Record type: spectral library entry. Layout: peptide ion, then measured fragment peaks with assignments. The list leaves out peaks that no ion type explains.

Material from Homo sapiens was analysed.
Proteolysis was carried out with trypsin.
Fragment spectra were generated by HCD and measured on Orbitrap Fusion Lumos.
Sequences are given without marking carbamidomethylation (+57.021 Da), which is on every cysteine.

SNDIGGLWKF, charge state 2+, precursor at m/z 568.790
120.081  0.47 immonium F
159.092  0.36 immonium W
166.086  0.16 y1
185.056  0.12 b2-NH3
202.082  0.49 b2
228.134  0.14 IGG internal
294.181  0.49 y2
300.083  0.21 b3-NH3
315.182  0.34 WK internal
317.109  1.00 b3
343.161  0.09 NDI internal
414.214  0.24 GGLW internal
480.260  0.19 y3
650.366  0.11 y5
707.387  0.75 y6
820.471  0.23 y7
935.498  0.40 y8
Estimated probability: 99%